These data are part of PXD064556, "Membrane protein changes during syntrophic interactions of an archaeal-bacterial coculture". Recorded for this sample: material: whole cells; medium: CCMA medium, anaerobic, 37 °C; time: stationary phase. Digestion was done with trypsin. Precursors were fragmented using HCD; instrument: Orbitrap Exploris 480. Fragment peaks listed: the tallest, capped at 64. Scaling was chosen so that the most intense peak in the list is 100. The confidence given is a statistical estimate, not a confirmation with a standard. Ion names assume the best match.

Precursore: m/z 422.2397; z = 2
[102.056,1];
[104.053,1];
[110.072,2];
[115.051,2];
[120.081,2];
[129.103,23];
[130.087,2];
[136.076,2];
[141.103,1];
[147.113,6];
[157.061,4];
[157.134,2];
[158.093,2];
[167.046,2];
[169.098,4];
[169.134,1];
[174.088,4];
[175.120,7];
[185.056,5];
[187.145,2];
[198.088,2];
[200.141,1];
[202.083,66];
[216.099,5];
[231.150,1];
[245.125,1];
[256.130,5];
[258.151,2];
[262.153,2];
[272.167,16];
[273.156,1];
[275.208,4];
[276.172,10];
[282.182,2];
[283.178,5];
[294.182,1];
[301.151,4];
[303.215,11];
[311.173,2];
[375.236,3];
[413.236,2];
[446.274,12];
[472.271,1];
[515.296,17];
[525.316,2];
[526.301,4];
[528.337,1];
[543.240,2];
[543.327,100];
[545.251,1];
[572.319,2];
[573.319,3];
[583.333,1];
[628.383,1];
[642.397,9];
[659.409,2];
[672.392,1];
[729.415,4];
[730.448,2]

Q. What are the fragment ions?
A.
- y1 +R, 175.120
- y2 +S, 262.153
- y3 +I, 375.236
- y4 +A, 446.274
- y5 +P, 543.327
- y5 2+, 272.167
- y6 +V, 642.397
- b2 +SN, 202.083
- b3 +V, 301.151
- y1-NH3, 158.093
- y2-NH3, 245.125
- y5-H2O, 525.316
- y5-NH3, 526.301
- b2-NH3, 185.056
- a2, 174.088
- a3, 273.156
- p-H2O 2+, 413.236
- internal PA-CO, 141.103
- internal PA, 169.098
- internal PAI, 282.182
- internal NVP, 311.173

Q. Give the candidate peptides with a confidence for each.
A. SNVPAISR [firm]

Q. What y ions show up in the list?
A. y1, y2, y3, y4, y5 and y6.

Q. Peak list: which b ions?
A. b2 and b3.

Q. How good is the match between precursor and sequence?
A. The mass error is +4.5 ppm, as the calculated m/z is 422.2378.

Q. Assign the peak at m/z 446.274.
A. m/z 446.274 is y4: the last 4 residues (AISR), charge 1+.